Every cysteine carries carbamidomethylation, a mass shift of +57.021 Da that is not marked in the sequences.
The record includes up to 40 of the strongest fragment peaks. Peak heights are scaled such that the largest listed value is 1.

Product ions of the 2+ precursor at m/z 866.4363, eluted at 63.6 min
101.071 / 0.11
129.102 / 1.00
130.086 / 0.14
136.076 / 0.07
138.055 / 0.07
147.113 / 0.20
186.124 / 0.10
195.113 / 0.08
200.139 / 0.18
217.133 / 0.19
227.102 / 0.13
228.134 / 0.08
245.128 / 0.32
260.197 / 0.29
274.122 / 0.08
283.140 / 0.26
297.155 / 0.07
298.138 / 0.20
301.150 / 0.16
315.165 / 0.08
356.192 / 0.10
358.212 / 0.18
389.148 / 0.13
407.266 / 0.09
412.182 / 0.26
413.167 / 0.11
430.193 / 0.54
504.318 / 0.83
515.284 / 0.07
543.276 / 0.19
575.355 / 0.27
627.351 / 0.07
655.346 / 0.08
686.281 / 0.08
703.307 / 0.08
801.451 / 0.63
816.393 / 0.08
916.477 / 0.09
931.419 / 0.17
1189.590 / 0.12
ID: N[+0.9840]GKEICLDPEAPFLK
Estimated confidence: 0.99
Alternative assignments: none close
Modified residues: deamidation on N1; Chemical formula: C77H122N18O25S; Precursor mass error: +1.8 ppm; Bonds covered: 11 of 14; From protein: C-X-C motif chemokine 5 (CXCL5, P42830); Residues: 86-100; Organism: Homo sapiens; Measured neutral mass: 1730.858 Da; Order not fixed by the main ion series: N1-K3, P9-E10
Annotation: 147.11 y1+, 260.20 y2+, 407.27 y3+, 504.32 y4+, 575.36 y5+, 801.45 y7+, 916.48 y8+, 515.28 y9++, 1189.59 y10+, 301.15 b3+, 430.19 b4+, 543.28 b5+, 703.31 b6+, 816.39 b7+, 931.42 b8+, 129.10 y1-H2O+, 130.09 y1-NH3+, 283.14 b3-H2O+, 412.18 b4-H2O+, 413.17 b4-NH3+, 686.28 b6-NH3+, 186.12 GK internal, 217.13 PF-CO internal, 227.10 PE internal, 245.13 PF internal, 274.12 IC internal, 297.16 GKE-H2O internal, 298.14 PEA internal, 315.17 GKE internal, 358.21 PFL internal, 389.15 CLD internal, 655.35 PEAPFL internal

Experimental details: Sample origin: Homo sapiens. Recorded for this sample: material: cell culture supernatant; extract: secreted protein fraction; treatment: interleukin 1-beta; method: data-dependent LC-MS/MS, Q Exactive, label-free. Peptides were produced with trypsin as the protease. Fragmentation was done with HCD.